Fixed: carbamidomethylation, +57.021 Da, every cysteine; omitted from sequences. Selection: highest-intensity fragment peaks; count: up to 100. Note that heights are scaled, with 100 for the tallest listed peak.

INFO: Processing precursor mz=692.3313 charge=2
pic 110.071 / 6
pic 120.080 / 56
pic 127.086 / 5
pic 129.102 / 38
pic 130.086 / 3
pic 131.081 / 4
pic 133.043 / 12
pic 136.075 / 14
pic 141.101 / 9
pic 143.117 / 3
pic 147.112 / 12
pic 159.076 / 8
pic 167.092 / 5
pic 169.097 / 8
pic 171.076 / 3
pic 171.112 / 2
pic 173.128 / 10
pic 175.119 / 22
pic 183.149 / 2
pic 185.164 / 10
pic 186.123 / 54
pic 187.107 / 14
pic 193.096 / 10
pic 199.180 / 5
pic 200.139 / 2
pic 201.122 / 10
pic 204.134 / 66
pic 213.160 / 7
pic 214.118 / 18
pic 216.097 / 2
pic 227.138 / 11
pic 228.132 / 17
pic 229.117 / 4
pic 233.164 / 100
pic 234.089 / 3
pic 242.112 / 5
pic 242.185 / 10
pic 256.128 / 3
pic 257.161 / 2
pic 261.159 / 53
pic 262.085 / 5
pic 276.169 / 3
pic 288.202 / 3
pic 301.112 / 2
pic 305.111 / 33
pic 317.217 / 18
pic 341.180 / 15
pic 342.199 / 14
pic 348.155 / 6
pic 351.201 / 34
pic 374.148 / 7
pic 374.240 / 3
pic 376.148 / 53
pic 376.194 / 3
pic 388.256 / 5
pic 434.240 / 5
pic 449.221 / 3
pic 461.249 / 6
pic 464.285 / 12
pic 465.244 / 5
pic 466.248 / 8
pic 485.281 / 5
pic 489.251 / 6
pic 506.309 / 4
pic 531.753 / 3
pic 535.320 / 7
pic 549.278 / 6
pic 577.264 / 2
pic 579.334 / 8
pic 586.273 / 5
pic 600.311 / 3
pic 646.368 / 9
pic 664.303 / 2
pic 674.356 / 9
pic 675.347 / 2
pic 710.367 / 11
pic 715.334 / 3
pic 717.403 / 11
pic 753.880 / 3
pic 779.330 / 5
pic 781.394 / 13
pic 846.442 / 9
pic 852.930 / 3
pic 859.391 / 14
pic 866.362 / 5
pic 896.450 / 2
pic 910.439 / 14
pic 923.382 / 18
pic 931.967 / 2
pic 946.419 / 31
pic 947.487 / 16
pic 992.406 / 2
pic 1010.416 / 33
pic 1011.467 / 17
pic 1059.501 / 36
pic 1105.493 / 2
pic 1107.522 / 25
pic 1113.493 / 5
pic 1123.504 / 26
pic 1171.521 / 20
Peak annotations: imm. F at 120.080; y1 at 175.119; a2 at 233.164; b2 at 261.159; y2 at 288.202; b3 at 374.240; y4-CH4SO at 485.281; y4 at 549.278; y5-CH4SO at 600.311; y5 at 664.303; y6-CH4SO at 715.334; y6 at 779.330; y8-CH4SO at 859.391; y7 at 866.362; y8 at 923.382; y9-CH4SO at 946.419; y9-H2O at 992.406; y9 at 1010.416; y10-CH4SO at 1059.501; y10-H2O at 1105.493; y10 at 1123.504
Peptide call: FILSGSDDM(ox)NIR - 0.99
Mods: oxidation on M9; Monoisotopic mass: 1382.6500 Da; Error: -1.4 ppm; Explained intensity: 34%; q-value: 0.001; Source protein: DDB1- and CUL4-associated factor 13 (wdsof1, Q7KWL3); Position in protein: 340-351; Organism: Dictyostelium discoideum; Precursor neutral mass: 1382.648 Da

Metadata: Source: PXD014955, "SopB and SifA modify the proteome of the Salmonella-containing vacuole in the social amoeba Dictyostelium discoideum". Organisms in this study: Dictyostelium discoideum and Salmonella enterica subsp. enterica serovar Typhimurium str. 14028S. Sample details: fraction: gel slice 6. Protease for the digest: trypsin. Instrument = Q Exactive; fragmentation = HCD.